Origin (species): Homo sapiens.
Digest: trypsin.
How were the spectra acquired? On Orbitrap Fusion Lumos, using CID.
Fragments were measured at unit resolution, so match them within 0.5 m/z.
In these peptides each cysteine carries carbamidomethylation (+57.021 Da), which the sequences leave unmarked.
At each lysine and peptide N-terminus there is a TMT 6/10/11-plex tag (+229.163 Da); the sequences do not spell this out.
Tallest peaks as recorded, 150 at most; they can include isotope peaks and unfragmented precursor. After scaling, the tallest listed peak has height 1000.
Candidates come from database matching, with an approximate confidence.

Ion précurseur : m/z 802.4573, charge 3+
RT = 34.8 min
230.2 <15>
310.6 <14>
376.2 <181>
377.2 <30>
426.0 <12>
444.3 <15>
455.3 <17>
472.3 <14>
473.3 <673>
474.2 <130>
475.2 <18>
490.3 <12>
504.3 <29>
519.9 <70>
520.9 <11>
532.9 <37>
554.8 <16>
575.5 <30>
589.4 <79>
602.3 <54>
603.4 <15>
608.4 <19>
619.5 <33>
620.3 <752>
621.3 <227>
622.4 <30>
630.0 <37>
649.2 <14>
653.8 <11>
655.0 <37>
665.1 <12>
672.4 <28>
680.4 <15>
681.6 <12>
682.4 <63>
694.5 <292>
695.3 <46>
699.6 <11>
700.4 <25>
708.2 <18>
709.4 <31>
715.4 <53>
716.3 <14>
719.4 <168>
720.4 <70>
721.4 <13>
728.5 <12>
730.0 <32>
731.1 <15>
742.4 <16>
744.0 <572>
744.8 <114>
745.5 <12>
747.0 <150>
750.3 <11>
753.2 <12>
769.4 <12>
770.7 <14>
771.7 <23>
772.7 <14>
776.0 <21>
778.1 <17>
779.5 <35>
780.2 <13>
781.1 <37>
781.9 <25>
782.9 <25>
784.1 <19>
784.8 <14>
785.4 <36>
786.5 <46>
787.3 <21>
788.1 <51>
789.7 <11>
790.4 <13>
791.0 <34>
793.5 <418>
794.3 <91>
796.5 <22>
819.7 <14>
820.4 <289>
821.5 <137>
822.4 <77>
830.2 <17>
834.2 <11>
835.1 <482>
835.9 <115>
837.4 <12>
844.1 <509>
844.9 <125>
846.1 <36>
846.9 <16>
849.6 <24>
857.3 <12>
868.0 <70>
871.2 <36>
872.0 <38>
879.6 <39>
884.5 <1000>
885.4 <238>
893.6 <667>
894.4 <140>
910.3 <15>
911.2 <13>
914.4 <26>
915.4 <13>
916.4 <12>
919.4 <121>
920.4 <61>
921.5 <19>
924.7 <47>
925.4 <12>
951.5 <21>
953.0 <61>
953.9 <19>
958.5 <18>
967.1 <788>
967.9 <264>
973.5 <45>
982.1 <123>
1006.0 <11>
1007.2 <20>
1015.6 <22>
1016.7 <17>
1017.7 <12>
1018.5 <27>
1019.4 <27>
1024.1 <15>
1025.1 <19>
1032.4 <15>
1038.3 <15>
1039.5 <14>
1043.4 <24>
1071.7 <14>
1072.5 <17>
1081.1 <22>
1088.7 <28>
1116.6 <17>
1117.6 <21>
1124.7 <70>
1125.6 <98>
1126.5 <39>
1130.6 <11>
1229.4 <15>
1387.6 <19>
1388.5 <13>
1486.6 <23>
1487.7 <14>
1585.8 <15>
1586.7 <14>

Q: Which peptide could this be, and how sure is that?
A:
1) ERVTPPEGYEVVTVFPK - 99%

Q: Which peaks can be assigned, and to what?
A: [(376.2, "y1"), (473.3, "y2"), (620.3, "y3"), (719.4, "y4"), (820.4, "y5"), (919.4, "y6"), (1018.5, "y7"), (715.4, "b4"), (694.5, "b10^2"), (1486.6, "b11"), (744.0, "b11^2"), (793.5, "b12^2"), (844.1, "b13^2"), (893.6, "b14^2"), (967.1, "b15^2"), (602.3, "y3-18"), (835.1, "b13-18^2"), (884.5, "b14-18^2"), (377.2, "y1 isotope"), (474.2, "y2 isotope"), (603.4, "y3-18 isotope"), (621.3, "y3 isotope"), (716.3, "b4 isotope"), (720.4, "y4 isotope"), (821.5, "y5 isotope"), (920.4, "y6 isotope"), (1487.7, "b11 isotope")]

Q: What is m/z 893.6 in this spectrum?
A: Assignment for m/z 893.6: b14^2, i.e. the first 14 residues (ERVTPPEGYEVVTV), charge 2+.

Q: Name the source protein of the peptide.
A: PDZ and LIM domain protein 1 (PDLIM1, O00151), residues 313 to 329.

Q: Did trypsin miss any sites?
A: 1 found, after R2.